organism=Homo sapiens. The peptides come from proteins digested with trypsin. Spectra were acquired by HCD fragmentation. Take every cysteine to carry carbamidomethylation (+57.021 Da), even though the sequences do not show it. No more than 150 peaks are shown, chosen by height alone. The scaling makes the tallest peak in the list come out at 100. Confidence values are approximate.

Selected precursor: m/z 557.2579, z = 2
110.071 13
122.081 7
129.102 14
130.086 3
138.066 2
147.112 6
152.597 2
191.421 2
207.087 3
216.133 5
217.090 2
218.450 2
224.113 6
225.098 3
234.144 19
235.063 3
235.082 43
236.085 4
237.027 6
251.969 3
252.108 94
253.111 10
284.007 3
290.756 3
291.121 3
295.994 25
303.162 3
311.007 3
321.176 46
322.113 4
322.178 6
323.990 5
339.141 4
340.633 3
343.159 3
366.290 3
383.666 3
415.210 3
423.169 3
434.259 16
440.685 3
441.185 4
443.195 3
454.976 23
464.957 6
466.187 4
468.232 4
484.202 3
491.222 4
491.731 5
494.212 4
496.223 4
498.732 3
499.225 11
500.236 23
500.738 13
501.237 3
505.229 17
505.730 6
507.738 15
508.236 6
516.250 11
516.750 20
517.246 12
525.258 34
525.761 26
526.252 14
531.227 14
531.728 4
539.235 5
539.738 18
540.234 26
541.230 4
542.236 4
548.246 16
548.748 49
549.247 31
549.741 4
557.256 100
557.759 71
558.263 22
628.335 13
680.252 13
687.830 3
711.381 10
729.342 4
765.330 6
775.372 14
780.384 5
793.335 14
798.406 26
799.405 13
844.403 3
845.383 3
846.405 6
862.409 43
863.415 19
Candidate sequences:
1) NHSM(ox)GHISSK, 0.99
Formula: C44H72N16O16S
Error: -1.8 ppm
Bonds covered: 8 of 9
From protein: WD repeat-containing protein 20 (WDR20, Q8TBZ3)
Residues whose order the peaks leave open: G5-H6
What each peak is: 110.071 Imm-H, 129.102 y(1)-H2O, 130.086 y(1)-NH3, 147.112 y(1), 207.087 HS-H2O internal, 216.133 y(2)-H2O, 224.113 a(2), 225.098 HS internal, 234.144 y(2), 235.082 b(2)-NH3, 236.085 b(2)-NH3 M+1, 252.108 b(2), 253.111 b(2) M+1, 303.162 y(3)-H2O, 321.176 y(3), 322.113 b(3)-NH3, 322.178 y(3) M+1, 339.141 b(3), 340.633 b(6)(2+), 434.259 y(4), 440.685 b(8)(2+), 484.202 b(9)(2+), 491.222 y(9)-H2O(2+), 491.731 y(9)-NH3(2+), 500.236 y(9)(2+), 500.738 y(9)(2+) M+1, 501.237 y(9)(2+) M+2, 525.258 precursor-CH4SO(2+), 525.761 precursor-CH4SO(2+) M+1, 548.246 precursor-H2O(2+), 548.748 precursor-NH3(2+), 549.247 precursor-NH3(2+) M+1, 557.256 precursor(2+), 557.759 precursor(2+) M+1, 558.263 precursor(2+) M+2, 628.335 y(6), 680.252 b(6), 729.342 b(7)-CH4SO, 775.372 y(7), 793.335 b(7), 798.406 y(8)-CH4SO, 799.405 y(8)-CH4SO M+1, 844.403 y(8)-H2O, 845.383 y(8)-NH3, 862.409 y(8), 863.415 y(8) M+1